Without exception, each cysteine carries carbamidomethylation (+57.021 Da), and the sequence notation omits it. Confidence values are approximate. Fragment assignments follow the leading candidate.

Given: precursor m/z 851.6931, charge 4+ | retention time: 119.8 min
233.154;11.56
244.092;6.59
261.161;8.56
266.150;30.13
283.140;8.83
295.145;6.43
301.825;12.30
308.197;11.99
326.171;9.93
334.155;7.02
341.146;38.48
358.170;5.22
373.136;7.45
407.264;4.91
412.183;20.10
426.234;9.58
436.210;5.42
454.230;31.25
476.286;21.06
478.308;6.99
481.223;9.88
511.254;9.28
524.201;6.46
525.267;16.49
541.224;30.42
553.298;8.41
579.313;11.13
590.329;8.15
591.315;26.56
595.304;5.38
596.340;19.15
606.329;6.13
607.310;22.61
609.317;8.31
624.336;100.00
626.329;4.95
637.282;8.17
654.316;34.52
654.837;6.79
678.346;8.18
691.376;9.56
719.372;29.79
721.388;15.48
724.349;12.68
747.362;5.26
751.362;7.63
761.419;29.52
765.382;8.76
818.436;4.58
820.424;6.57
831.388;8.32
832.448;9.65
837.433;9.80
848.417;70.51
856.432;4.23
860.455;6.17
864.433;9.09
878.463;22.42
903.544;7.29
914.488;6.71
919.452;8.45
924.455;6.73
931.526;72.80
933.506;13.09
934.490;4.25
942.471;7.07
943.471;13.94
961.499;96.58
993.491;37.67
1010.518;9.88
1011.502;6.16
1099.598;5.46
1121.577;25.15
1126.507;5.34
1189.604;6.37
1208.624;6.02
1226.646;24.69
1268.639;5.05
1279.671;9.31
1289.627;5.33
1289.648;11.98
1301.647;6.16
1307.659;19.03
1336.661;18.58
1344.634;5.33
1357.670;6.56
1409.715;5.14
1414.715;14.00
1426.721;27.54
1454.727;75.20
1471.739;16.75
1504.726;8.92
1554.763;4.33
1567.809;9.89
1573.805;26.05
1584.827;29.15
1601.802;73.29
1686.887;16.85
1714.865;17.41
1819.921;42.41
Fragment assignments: {"942.471": "y7", "1344.634": "y11", "1554.763": "y13 +PI", "1819.921": "y16 +PPA", "511.254": "b5", "624.336": "b6 +L", "721.388": "b7 +P", "818.436": "b8 +P", "931.526": "b9 +L", "1099.598": "b11 +PA", "1471.739": "b14 +NEE", "1584.827": "b15 +L", "924.455": "y7-H2O", "606.329": "b6-H2O", "607.310": "b6-NH3", "914.488": "b9-NH3", "1454.727": "b14-NH3", "1567.809": "b15-NH3", "596.340": "a6", "266.150": "internal PPA", "283.140": "internal PAN", "308.197": "internal LPP", "326.171": "internal PID", "341.146": "internal PDQ", "373.136": "internal NEE", "412.183": "internal APDQ", "454.230": "internal PDQL", "476.286": "internal PPLPA", "481.223": "internal WFF", "541.224": "internal PANEE", "590.329": "internal PPLPAN", "591.315": "internal PPAPID", "609.317": "internal KWFF"}
Best hit: VAPDQLPPLPANEELPPAPIDSSIDKWFFIS
How sure: strong
Molecular formula: C160H239N35O47
Precursor error: +1.3 ppm
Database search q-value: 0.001
Protein match: Inorganic pyrophosphatase (SMACR_00229, A0A8S9A903)
Position in protein: 345-375
Residues whose order the peaks leave open: V1-Q5, P10-A11, N12-E14, P16-A18, P19-I20, D21-I24, D25-S31

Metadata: The material is from Sordaria macrospora. Sample details: strain: R19027 (wild type); genotype: wild type; genome: PRJNA391581; material: mycelium; time: 7 days; medium: BMM liquid medium; method: trypsin digestion, pH 8. Cleavage enzyme: trypsin.